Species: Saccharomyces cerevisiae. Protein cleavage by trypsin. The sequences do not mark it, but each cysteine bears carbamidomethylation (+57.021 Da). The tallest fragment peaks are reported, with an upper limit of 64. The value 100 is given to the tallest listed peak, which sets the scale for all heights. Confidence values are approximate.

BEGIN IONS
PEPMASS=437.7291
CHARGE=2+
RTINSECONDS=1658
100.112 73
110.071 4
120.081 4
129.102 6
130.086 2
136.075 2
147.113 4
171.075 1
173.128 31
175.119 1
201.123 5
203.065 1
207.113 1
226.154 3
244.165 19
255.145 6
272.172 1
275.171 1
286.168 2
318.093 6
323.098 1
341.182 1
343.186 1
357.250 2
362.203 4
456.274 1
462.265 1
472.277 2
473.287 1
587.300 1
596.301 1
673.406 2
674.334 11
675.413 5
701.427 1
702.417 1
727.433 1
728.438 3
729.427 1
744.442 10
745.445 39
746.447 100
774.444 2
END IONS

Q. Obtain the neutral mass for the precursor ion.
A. 873.444 Da, obtained as 2 × (m/z − 1.00728).

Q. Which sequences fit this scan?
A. SLSDDLPK 0.99

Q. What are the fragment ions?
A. 173.128 a2; 244.165 y2; 674.334 y6; 129.102 y1-18; 318.093 internal-SDD; 201.123 b2; 147.113 y1; 226.154 y2-18; 472.277 y4; 357.250 y3; 130.086 y1-17; 587.300 y5

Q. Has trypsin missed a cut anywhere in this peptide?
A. There are none.

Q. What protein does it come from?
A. Ribosome biogenesis protein NSA1 (NSA1, P53136), residues 95 to 102.